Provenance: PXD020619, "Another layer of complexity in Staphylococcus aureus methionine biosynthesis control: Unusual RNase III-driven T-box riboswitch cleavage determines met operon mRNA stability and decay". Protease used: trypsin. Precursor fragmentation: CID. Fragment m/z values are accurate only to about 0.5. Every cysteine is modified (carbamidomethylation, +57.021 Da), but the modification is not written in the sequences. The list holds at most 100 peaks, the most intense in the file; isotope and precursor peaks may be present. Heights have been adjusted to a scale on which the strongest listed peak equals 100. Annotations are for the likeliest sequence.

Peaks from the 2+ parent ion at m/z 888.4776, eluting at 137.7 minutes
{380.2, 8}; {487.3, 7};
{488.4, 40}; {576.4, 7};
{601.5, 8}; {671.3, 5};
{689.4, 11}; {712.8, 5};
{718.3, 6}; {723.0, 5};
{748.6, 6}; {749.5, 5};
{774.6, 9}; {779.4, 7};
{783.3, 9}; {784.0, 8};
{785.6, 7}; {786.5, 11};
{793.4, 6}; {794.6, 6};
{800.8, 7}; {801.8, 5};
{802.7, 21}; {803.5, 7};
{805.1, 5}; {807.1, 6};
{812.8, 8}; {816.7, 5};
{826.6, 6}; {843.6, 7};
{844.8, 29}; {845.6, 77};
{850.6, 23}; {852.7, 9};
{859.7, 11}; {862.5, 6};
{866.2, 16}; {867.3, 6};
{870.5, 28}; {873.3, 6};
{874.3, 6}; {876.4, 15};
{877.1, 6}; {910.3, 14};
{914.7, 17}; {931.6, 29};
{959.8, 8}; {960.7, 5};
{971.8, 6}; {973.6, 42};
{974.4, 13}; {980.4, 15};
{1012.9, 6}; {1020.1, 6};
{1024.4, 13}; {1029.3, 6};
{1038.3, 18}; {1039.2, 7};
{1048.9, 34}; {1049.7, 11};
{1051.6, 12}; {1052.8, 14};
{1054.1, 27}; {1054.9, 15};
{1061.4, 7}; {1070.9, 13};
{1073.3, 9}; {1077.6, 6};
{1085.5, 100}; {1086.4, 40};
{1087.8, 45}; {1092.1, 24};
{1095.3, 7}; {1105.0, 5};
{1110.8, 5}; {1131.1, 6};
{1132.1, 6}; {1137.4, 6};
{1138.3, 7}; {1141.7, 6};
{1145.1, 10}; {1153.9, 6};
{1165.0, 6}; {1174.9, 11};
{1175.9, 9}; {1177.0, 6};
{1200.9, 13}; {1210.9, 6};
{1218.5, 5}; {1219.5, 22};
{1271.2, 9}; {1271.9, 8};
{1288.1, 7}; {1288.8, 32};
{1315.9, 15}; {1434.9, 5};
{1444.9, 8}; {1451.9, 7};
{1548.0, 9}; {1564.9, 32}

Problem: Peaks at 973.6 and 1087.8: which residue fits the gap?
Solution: Peak-to-peak difference 114.2; matches asparagine (N), residue mass 114.0.

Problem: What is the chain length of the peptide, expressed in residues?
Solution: 15 residues.

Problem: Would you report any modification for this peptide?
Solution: Yes, specifically a heavy SILAC label on K15.

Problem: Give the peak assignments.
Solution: y4 (488.4) | y5 +I (601.5) | y6 +F (748.6) | y7 +P (845.6) | y8 +Q (973.6) | y9 +N (1087.8) | y10 +L (1200.9) | y11 +D (1315.9) | y12 +E (1444.9) | y12^2 (723.0) | b5 (576.4) | b6 +L (689.4) | b7 +N (803.5) | b8 +Q (931.6) | b11 +PFI (1288.8) | b12 +Y (1451.9) | b13 +I (1564.9) | b7-H2O (785.6) | b7-NH3 (786.5) | b12-NH3 (1434.9) | b13-NH3 (1548.0) | y8 iso1 (974.4)

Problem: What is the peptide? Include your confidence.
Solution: AFLEDLNQPFIYIGK[Label:13C(6)15N(2)] (99%)

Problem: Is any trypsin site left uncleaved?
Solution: Missed cleavages: none.

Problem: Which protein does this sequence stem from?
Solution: Peptidase M22, glycoprotease (NWMN_1958, A0A0H3KHW1), residues 158 to 172.

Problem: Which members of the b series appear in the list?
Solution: b5, b6, b7, b8, b11, b12 and b13.

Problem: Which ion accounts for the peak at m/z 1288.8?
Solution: The peak at m/z 1288.8 is b11: the first 11 residues (AFLEDLNQPFI), charge 1+.